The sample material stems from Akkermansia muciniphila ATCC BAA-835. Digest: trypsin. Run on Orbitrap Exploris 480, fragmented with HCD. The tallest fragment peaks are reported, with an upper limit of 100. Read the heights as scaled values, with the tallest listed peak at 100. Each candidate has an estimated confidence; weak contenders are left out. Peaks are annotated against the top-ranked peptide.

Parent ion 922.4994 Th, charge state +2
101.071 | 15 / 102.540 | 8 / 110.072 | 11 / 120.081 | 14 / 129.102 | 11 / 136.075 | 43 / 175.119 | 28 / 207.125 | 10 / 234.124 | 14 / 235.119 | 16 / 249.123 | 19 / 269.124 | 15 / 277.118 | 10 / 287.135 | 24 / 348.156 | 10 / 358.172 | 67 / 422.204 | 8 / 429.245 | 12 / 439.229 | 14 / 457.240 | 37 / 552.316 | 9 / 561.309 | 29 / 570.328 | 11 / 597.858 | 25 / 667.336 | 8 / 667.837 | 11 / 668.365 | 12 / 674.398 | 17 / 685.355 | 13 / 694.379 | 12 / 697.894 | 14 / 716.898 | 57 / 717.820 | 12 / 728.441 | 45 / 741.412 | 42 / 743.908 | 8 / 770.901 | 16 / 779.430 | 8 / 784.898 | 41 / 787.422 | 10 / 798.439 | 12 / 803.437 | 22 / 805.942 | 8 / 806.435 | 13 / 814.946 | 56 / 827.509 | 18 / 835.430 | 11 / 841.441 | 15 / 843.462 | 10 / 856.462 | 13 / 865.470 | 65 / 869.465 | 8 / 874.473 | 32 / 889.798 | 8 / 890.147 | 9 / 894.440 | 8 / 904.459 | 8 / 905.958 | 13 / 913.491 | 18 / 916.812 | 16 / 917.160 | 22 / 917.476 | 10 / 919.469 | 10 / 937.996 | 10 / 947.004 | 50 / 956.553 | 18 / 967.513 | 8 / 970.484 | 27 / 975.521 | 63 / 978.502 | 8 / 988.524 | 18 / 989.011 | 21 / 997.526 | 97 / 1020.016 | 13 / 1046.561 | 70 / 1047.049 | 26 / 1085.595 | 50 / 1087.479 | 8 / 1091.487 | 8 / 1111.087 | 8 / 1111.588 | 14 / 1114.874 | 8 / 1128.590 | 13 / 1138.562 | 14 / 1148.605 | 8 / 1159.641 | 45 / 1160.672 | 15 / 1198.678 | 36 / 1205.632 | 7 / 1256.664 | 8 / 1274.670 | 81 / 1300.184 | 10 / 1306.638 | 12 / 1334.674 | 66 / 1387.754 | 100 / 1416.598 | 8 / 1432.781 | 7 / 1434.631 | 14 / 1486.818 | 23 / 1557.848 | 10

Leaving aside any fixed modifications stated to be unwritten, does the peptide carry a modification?
Negative.

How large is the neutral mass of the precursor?
1842.984 Da [(m/z − 1.00728) × 2].

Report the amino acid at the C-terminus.
K, that is, lysine.

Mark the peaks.
y5 at 561.309 | y6 +I at 674.398 | y7 +E at 803.437 | y8 +A at 874.473 | y9 +T at 975.521 | y10 +A at 1046.561 | y11 +L at 1159.641 | y12 +D at 1274.670 | y13 +L at 1387.754 | y13^2 at 694.379 | y14 +V at 1486.818 | y14^2 at 743.908 | y15 +A at 1557.848 | y15^2 at 779.430 | y16^2 +Q at 843.462 | b3 +GTQ at 287.135 | b4 +A at 358.172 | b5 +V at 457.240 | b6 +L at 570.328 | b7 +D at 685.355 | b8 +L at 798.439 | b9 +A at 869.465 | y1-18 at 129.102 | y8-18 at 856.462 | y12-18 at 1256.664 | b3-18 at 269.124 | b5-18 at 439.229 | b6-18 at 552.316 | b7-18 at 667.336 | a5 at 429.245 | prec-18^2 at 913.491 | Imm-Q at 101.071

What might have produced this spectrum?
{"GTQAVLDLATAEIGNSRK": 0.99}